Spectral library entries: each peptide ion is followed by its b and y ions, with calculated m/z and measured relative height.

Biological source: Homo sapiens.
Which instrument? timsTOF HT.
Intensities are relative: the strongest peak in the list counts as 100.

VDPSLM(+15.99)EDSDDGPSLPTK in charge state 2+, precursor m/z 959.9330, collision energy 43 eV
345.21  67 (y3); 399.19  91 (b4); 659.31  55 (b6); 699.40  67 (y7); 788.35  53 (b7)
1407.59  100 (y13)

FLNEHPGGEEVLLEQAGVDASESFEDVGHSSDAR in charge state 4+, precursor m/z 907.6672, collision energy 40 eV
448.22  17 (y4); 472.22  50 (y9^2); 491.22  45 (b9^2); 535.25  45 (y5); 555.75  59 (b10^2)
605.28  33 (b11^2); 641.30  28 (b5); 653.79  100 (y12^2); 661.82  45 (b12^2); 672.31  50 (y6)
718.31  44 (y13^2); 718.36  96 (b13^2); 729.33  28 (y7); 761.82  39 (y14^2); 782.89  59 (b14^2)
797.34  32 (y15^2); 828.40  36 (y8); 846.92  45 (b15^2); 854.86  48 (y16^2); 882.43  60 (b16^2)
904.39  67 (y17^2); 932.90  28 (y18^2); 943.42  23 (y9); 968.42  68 (y19^2); 981.44  21 (b9)
1032.45  54 (y20^2); 1072.47  63 (y10); 1096.97  38 (y21^2); 1110.49  15 (b10); 1153.51  53 (y22^2)
1209.55  19 (b11); 1210.05  37 (y23^2); 1219.53  24 (y11); 1306.57  21 (y12); 1322.64  42 (b12)
1435.61  19 (y13); 1564.76  44 (b14); 1593.68  15 (y15)

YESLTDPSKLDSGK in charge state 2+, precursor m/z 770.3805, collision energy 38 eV
291.17  79 (y3); 293.11  59 (b2); 380.15  73 (b3); 406.19  29 (y4); 493.23  14 (b4)
519.28  44 (y5); 594.28  23 (b5); 647.37  16 (y6); 709.30  68 (b6); 734.40  12 (y7)
806.36  13 (b7); 831.46  100 (y8); 946.48  45 (y9); 1021.48  13 (b9); 1047.53  45 (y10)
1134.57  15 (b10); 1160.62  10 (y11); 1247.65  16 (y12); 1249.59  19 (b11); 1336.63  44 (b12)
1376.69  26 (y13); 1393.65  19 (b13)

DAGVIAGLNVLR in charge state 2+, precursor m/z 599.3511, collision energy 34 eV
244.09  70 (b3); 343.16  68 (b4); 501.31  27 (y4); 527.28  22 (b6); 614.40  59 (y5)
671.42  100 (y6); 742.46  32 (y7); 855.54  59 (y8); 1011.63  30 (y10)

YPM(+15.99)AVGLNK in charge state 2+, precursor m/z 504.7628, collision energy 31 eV
374.24  100 (y3); 431.26  43 (y4); 530.33  77 (y5); 578.26  29 (b5); 601.37  89 (y6)
748.37  99 (b7); 748.40  50 (y7); 845.45  72 (y8); 862.41  65 (b8)

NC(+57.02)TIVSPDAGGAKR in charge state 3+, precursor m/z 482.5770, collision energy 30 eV
386.21  74 (y8^2); 429.73  100 (y9^2); 488.29  31 (y5); 489.21  21 (b4); 559.33  20 (y6)
674.36  59 (y7); 771.41  32 (y8); 957.51  44 (y10)